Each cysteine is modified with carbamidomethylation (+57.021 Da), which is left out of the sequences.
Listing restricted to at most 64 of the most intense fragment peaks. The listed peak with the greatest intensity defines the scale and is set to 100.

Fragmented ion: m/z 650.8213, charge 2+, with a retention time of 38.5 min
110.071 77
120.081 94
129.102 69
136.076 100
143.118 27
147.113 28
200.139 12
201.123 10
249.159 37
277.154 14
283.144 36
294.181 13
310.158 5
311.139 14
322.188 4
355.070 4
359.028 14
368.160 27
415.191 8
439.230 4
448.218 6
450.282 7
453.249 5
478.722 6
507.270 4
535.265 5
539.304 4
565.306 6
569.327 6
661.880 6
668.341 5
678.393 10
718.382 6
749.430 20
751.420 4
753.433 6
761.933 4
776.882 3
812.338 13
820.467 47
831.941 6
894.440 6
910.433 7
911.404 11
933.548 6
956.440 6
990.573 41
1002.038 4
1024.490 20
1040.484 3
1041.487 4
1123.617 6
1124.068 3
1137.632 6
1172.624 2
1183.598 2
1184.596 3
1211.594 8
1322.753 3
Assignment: YILVCGFWDK 99%
Mods: only the fixed ones
Elemental formula: C63H89N13O15S
Calculated mass: 1299.6322 Da
Mass error: -3.2 ppm
Bonds covered: 5 of 9
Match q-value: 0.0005
Peak identities: 120.081 is F immonium, 129.102 is y1-H2O, 136.076 is Y immonium, 147.113 is y1, 249.159 is a2, 277.154 is b2, 448.218 is y3, 812.338 is y6, 911.404 is y7, 1024.490 is y8

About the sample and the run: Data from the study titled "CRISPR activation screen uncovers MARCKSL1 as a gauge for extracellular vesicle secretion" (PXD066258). The analysed material came from Homo sapiens. Digestion protease: trypsin. Fragmentation used: HCD.